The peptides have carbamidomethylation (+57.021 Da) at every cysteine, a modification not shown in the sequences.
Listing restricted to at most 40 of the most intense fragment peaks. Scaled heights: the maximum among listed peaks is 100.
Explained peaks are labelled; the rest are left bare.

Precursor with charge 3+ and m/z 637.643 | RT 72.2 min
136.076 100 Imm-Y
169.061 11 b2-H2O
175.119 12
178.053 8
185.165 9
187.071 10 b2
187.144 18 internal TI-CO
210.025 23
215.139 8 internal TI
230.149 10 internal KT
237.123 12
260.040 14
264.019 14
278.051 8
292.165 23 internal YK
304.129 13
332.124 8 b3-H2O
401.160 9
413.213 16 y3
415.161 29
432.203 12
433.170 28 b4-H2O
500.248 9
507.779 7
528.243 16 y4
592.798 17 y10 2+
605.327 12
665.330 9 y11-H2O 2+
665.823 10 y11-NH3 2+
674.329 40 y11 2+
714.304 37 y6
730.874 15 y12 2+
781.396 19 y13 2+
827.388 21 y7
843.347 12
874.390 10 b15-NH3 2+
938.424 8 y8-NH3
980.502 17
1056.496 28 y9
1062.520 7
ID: EGYTIYKTQLGEDHEK
Assignment confidence: very high
Chemical formula: C84H127N21O30
Share of listed intensity explained: 67%
Bond coverage: 10 of 15
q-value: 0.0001
Stretches of unproven order: E1-G2, T8-Q9, G11-E12, H14-K16

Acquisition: Species in the dataset: Homo sapiens and Mus musculus. Digested with trypsin. Run on Q Exactive.